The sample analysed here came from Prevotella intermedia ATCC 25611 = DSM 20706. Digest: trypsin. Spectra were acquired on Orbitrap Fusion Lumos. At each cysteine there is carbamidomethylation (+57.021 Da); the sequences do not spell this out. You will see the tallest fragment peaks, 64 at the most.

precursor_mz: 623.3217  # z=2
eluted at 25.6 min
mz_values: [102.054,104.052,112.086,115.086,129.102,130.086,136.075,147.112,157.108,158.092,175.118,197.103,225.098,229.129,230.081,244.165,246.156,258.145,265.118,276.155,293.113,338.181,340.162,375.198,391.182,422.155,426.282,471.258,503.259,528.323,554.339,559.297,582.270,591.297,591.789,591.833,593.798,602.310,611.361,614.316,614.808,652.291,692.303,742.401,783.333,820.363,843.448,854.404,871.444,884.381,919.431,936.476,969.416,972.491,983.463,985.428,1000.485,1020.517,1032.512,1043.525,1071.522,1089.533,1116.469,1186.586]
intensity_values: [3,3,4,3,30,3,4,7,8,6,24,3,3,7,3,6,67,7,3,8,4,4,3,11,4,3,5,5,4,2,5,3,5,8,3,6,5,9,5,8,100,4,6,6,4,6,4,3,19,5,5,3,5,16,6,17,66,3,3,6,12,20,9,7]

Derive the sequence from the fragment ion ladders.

The uncharged mass of the precursor at m/z 623.3217 (2+) is 1244.629 Da.

The y ladder begins at 19.018 (water plus a proton) and is read from the C-terminus:
y1 175.118: +156.100 = R
y2 246.156: +71.038 = A
y3 375.198: +129.042 = E
y? 692.303: +317.105 = perhaps M + W (order unknown)
y? 820.363: +128.060 = Q
y? 919.431: +99.068 = V
y? 1032.512: +113.081 = L/I
y? 1089.533: +57.021 = G
Taking the last y ion from MH+ leaves 156.10 = R

Reading from the N-terminal end, the b series starts at a proton (1.007):
b? 426.282: +425.275 = a gap, left open
b? 554.339: +128.057 = Q
b? 611.361: +57.022 = G
b? 742.401: +131.040 = M
b? 871.444: +129.043 = E
b? 1000.485: +129.041 = E
b? 1071.522: +71.037 = A
MH+ less water exceeds the last b ion by 156.10, corresponding to R

So the match is RGLVQGMEEAR, and its mass works out to 1244.630 Da. The ladders do not distinguish L from I.

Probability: 0.99
Ion assignments:
| m/z | ion |
|---|---|
| 175.118 | y(1)+ |
| 246.156 | y(2)+ |
| 375.198 | y(3)+ |
| 692.303 | y(6)+ |
| 820.363 | y(7)+ |
| 919.431 | y(8)+ |
| 1032.512 | y(9)+ |
| 1089.533 | y(10)+ |
| 426.282 | b(4)+ |
| 554.339 | b(5)+ |
| 611.361 | b(6)+ |
| 742.401 | b(7)+ |
| 871.444 | b(8)+ |
| 1000.485 | b(9)+ |
| 1071.522 | b(10)+ |
| 157.108 | y(1)-H2O+ |
| 158.092 | y(1)-NH3+ |
| 229.129 | y(2)-NH3+ |
| 197.103 | b(2)-NH3+ |
| 983.463 | b(9)-NH3+ |
| 843.448 | a(8)+ |
| 972.491 | a(9)+ |
| 1043.525 | a(10)+ |
| 614.316 | precursor-H2O++ |
| 614.808 | precursor-NH3++ |
| 102.054 | immonium E |
| 104.052 | immonium M |
| 112.086 | immonium R-NH3 |
Likely co-fragmented peptide: KMTTMNFDEK, charge 2, m/z 622.79; its peaks: y(1)+ 147.112, y(2)+ 276.155, y(3)+ 391.182, y(5)+ 652.291, y(6)+ 783.333, y(7)+ 884.381, b(8)+ 969.416, y(8)+ 985.428, y(9)+ 1116.469